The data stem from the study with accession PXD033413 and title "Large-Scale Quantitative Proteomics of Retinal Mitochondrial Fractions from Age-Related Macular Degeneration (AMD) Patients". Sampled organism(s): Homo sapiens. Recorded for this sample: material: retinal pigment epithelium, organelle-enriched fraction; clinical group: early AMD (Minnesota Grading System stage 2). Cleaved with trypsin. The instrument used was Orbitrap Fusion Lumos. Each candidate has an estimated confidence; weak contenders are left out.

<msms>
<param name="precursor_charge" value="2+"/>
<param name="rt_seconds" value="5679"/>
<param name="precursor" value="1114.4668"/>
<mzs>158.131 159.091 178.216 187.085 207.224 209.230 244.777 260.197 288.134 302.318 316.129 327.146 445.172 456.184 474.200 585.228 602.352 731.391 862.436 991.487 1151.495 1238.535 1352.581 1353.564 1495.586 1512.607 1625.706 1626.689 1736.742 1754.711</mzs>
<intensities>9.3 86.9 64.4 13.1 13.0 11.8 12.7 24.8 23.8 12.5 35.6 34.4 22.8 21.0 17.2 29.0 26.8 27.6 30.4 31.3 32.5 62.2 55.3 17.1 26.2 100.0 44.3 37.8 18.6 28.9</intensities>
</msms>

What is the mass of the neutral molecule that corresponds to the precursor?
With 1.00728 as the proton mass, (m/z − 1.00728) × 2 = 2226.919 Da.

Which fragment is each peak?
y2 +LK	260.197
y5 +NEV	602.352
y6 +E	731.391
y7 +M	862.436
y8 +E	991.487
y9 +C[Carbamidomethyl]	1151.495
y10 +S	1238.535
y11 +N	1352.581
y12 +C[Carbamidomethyl]	1512.607
y13 +L	1625.706
y14 +E	1754.711
b4	474.200
y12-NH3	1495.586
y14-H2O	1736.742
b3-H2O	327.146
b4-H2O	456.184
b5-H2O	585.228
internal-TW	288.134
internal-WE	316.129
internal-WEE	445.172
immonium W	159.091

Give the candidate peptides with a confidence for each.
GTWEELC[Carbamidomethyl]NSC[Carbamidomethyl]EMENEVLK
Estimated probability: 0.99
Also possible: none found